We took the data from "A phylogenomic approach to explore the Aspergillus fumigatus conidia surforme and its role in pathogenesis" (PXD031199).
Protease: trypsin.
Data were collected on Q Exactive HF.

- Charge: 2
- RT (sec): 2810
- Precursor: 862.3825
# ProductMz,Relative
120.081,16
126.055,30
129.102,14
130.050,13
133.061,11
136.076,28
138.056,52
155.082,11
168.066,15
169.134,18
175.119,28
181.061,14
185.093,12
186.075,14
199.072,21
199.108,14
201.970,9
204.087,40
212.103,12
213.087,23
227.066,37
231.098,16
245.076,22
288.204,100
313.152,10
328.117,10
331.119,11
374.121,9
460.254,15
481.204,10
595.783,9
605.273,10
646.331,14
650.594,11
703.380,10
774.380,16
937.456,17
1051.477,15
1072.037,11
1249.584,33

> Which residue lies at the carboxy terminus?
Residue: arginine (R).

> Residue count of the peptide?
The peptide is 14 residues long.

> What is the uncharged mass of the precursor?
Take the m/z, subtract 1.00728, multiply what remains by 2, and you get 1722.750 Da.

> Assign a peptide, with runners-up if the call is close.
EDETPTNYQWGDIR (99%)

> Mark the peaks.
imm(Y) = 136.076 | y1 = 175.119 | internal TP = 199.108 | internal ET-H2O = 213.087 | b2-H2O = 227.066 | internal ET = 231.098 | b2 = 245.076 | y2 = 288.204 | internal PTN = 313.152 | b3 = 374.121 | y4 = 460.254 | y5 = 646.331 | y6 = 774.380 | y7 = 937.456 | y8 = 1051.477 | y10 = 1249.584

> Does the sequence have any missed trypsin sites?
Missed sites: 0.